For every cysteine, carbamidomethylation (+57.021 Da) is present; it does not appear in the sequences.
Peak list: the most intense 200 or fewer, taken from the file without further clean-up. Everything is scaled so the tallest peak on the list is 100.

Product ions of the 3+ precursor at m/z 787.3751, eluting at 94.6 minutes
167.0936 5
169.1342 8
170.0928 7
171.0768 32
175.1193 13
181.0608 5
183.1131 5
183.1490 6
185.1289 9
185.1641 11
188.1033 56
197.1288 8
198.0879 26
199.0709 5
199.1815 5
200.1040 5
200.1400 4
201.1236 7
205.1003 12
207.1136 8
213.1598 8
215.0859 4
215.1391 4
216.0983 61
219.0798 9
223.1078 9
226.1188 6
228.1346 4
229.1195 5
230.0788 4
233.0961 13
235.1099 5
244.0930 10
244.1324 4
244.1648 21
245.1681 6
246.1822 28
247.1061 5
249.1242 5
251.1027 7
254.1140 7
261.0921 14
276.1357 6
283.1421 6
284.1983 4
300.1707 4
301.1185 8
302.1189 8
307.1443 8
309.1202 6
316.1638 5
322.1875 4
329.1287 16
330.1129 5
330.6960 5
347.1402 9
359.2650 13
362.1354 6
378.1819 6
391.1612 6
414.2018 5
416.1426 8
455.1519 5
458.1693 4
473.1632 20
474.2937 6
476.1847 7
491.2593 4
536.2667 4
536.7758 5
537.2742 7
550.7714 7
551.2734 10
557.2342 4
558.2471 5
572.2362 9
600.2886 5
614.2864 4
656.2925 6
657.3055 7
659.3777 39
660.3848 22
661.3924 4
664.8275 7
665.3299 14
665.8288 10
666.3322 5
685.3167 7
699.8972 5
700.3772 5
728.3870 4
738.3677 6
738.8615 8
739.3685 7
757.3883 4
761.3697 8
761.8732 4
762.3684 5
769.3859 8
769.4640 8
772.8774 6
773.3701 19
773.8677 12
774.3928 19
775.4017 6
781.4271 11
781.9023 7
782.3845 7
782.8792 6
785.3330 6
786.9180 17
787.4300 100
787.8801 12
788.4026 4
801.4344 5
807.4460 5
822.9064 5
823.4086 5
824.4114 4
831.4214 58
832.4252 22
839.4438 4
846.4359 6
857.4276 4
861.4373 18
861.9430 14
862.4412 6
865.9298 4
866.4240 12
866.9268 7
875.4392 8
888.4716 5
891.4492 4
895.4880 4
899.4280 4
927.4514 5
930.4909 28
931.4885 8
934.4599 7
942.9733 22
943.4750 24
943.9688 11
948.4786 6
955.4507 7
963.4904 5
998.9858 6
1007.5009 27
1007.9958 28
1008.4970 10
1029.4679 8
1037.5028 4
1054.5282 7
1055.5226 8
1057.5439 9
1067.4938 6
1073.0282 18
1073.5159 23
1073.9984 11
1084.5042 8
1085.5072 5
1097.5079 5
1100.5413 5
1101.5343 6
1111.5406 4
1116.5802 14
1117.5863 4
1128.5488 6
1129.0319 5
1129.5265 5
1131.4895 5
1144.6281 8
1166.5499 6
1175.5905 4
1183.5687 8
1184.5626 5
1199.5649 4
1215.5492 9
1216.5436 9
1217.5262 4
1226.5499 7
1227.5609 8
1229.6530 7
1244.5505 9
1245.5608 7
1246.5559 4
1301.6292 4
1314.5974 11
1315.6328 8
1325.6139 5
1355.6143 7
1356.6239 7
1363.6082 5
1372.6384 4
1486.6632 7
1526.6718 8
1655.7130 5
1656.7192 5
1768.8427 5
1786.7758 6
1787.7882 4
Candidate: none found
Measured neutral mass: 2359.103 Da

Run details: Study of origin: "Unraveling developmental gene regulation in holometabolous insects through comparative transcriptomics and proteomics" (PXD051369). The sample under study is from Bombyx mori. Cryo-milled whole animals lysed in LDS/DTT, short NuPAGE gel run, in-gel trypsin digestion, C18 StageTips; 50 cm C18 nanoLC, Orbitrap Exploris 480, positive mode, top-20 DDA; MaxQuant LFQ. Conditions of this sample: material: whole animal; time: egg, freshly laid (white); stage: egg. Cleaved with trypsin. Acquisition details: instrument Orbitrap Exploris 480, fragmentation HCD.